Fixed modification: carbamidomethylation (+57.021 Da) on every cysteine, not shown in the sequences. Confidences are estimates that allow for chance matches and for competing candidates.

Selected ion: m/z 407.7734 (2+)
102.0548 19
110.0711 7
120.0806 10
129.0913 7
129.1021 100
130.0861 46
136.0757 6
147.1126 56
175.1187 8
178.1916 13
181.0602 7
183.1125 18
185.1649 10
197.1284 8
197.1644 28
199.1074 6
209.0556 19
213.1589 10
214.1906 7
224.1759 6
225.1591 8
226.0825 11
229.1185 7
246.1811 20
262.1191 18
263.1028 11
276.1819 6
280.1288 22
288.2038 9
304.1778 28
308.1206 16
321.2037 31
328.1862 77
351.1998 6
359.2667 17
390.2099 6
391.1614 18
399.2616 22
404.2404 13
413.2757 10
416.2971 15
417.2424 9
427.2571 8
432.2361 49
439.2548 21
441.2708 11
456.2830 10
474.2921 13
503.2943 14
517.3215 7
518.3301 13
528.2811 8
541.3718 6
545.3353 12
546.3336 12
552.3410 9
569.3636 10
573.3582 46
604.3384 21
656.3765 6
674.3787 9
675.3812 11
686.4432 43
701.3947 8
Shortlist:
1. KVLDIVK, probability 65%
2. KLVDIVK, probability 25%
Two adjacent residues could be the other way round.
Peak assignments, taking the likeliest candidate: 129.1021 y1-H2O, 328.1862 int(VLD), 147.1126 y1, 130.0861 y1-NH3, 686.4432 y6, 399.2616 precursor-NH3(2+), 439.2548 b4-NH3, 246.1811 y2, 359.2667 y3, 474.2921 y4, 441.2708 int(VLDI), 456.2830 b4, 569.3636 b5, 552.3410 b5-NH3, 541.3718 a5, 276.1819 b5-H2O(2+)

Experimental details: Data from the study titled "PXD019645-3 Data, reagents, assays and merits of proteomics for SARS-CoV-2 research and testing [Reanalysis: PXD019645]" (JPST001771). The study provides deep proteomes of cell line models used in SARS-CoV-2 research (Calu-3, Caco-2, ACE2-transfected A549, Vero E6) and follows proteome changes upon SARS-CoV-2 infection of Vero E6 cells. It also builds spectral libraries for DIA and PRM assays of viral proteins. Cleavage enzyme: trypsin. Data were collected on Orbitrap Fusion Lumos.